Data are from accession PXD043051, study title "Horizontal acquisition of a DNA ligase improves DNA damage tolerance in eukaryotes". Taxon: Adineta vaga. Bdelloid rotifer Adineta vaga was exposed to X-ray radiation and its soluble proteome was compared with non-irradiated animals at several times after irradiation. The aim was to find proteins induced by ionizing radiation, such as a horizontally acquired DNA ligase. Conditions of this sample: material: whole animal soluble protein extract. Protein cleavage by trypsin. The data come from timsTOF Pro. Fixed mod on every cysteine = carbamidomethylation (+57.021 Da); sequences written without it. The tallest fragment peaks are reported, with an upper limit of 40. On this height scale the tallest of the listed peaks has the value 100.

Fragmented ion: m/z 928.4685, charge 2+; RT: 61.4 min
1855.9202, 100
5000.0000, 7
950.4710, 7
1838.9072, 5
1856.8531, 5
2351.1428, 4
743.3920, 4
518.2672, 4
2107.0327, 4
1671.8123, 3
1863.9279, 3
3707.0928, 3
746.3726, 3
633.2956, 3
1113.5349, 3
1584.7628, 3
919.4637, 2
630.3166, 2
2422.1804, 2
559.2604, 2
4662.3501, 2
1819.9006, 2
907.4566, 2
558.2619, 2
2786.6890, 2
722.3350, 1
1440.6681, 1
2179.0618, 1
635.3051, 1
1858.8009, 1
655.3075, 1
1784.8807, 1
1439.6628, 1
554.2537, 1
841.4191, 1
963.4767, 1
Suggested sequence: AISKDDLYGFLDQNTR, secure, 99%
Monoisotopic mass: 1854.9112 Da; Intensity explained: 73%; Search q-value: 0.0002; Neutral mass: 1854.922 Da; Stretches of unproven order: K4-D6, Q13-R16
Fragment matches:
y4	518.2672
b6	630.3166
y5	633.2956
b7	743.3920
y6	746.3726
parent-H2O^2+	919.4637
y8	950.4710
b9	963.4767
y9	1113.5349
y12-NH3	1439.6628
y12-NH3 M+1	1440.6681
y13	1584.7628
y14	1671.8123
y15	1784.8807
parent	1855.9202